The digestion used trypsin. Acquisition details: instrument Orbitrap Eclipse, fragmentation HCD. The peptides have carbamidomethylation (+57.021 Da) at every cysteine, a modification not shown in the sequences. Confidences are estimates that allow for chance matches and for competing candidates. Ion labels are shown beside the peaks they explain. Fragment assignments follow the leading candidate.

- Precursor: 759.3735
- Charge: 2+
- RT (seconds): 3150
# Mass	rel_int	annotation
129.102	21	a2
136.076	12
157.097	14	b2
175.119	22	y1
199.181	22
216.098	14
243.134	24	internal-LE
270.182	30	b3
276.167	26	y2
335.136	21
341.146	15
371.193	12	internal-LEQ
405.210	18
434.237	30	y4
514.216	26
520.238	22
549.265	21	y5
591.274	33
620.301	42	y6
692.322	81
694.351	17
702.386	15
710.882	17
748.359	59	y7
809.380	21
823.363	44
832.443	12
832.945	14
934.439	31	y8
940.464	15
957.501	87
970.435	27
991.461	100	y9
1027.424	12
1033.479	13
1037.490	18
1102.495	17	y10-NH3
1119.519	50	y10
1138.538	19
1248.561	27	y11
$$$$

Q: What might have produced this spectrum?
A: GVLEQGWQADSATR [0.99]
Further peaks fit a co-eluting peptide: SQEM[+15.9949]VHLVNKEPSETPDQFMTADETR, charge 4, m/z 759.60; its peaks: b2 216.098, y3 405.210, y4 520.238, y5 591.274, y6 692.322, y7 823.363, b8 940.464, y8 970.435